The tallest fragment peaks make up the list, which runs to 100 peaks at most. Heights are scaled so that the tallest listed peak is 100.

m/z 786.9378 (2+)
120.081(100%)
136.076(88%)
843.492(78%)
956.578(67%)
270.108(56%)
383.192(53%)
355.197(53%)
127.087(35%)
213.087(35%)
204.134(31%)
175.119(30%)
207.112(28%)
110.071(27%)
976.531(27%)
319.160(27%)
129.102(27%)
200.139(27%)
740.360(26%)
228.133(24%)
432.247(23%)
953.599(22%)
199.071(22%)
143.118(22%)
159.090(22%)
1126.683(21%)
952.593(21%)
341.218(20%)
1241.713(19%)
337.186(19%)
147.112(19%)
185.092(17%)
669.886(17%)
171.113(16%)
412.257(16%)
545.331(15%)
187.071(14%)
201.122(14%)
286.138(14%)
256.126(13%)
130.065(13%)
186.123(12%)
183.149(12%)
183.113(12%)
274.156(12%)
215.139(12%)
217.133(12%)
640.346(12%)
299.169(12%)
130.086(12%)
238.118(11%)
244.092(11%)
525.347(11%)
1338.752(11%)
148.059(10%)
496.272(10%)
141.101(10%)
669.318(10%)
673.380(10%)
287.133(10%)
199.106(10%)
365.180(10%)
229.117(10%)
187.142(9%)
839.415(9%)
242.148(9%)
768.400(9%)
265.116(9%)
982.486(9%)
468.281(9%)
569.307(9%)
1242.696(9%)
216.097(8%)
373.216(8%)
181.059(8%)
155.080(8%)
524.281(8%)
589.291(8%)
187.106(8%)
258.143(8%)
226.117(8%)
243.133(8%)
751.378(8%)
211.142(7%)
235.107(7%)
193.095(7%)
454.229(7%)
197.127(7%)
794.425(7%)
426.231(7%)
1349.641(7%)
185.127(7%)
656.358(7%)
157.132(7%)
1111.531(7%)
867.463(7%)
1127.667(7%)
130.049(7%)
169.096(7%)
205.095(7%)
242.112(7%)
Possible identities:
1) YAPDGIIGLQLIN[+0.9840]GK [0.99]
PTMs: deamidation on N13 | Elemental formula: C72H117N17O22 | Precursor error: +3.3 ppm | Backbone bonds with an ion: 11 of 14 | Source protein: Glutamate receptor ionotropic, NMDA 1 (Grin1, P35438) | Residues: 261-275 | Species: Mus musculus | Precursor neutral mass: 1571.861 Da
Peak annotations: y1 at 147.11 | y2 at 204.13 | y3 at 319.16 | y4 at 432.25 | y5 at 545.33 | y6 at 673.38 | y8 at 843.49 | y9 at 956.58 | y11 at 1126.68 | y12 at 1241.71 | y13 at 1338.75 | y13++ at 669.89 | b2 at 235.11 | y1-H2O at 129.10 | y1-NH3 at 130.09 | y2-H2O at 186.12 | y2-NH3 at 187.11 | y6-NH3 at 656.36 | a2 at 207.11 | internal PDG at 270.11 | internal DGI at 286.14 | internal GLQ at 299.17 | internal GIIG at 341.22 | internal PDGI at 383.19 | internal IGLQ at 412.26 | internal PDGII at 496.27 | imm. Y at 136.08

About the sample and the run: organism=Mus musculus. The sample: genotype: wild type. Digestion enzyme: trypsin. The measurements used Q Exactive Plus as the mass spectrometer and HCD for fragmentation.